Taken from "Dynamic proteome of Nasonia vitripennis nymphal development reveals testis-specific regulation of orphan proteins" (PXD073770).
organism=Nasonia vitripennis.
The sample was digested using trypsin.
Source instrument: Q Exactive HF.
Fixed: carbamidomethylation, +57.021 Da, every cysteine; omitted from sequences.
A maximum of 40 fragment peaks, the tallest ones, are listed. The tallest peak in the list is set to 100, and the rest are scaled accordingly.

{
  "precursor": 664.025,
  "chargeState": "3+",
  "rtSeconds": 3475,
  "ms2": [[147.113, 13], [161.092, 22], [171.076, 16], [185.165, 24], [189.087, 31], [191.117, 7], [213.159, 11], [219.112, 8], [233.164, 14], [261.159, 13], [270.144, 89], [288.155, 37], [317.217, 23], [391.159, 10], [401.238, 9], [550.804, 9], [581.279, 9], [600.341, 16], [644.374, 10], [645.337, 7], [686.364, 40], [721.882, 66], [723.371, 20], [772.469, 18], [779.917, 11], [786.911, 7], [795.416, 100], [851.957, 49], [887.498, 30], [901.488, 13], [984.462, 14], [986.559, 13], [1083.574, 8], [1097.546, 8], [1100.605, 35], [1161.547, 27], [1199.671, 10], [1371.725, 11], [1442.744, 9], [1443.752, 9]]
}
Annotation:
y1	147.11
y3	317.22
y6	644.37
y7	772.47
y8	887.50
y9	986.56
y10	1100.61
y10²⁺	550.80
y11	1199.67
y11²⁺	600.34
y13	1371.73
y13²⁺	686.36
y14	1442.74
y14²⁺	721.88
y15²⁺	795.42
y16²⁺	851.96
y17²⁺	901.49
b2	189.09
b3	288.16
b4	401.24
y10-NH3	1083.57
b2-H2O	171.08
b3-H2O	270.14
a2	161.09
internal-VI-CO	185.17
internal-FA-CO	191.12
internal-VI	213.16
internal-FA	219.11
internal-IF-CO	233.16
internal-IF	261.16
internal-FAGD	391.16
y14 M+1	1443.75
Potential peptides:
1. TSVIFAGDVNVDKNNVGIK [very strong]
Modified residues: none; Molecular formula: C87H144N24O29; Calculated mass: 1989.0531 Da; Organism: Nasonia vitripennis; Stretches of unproven order: T1-S2, G7-D8, N14-V16, G17-I18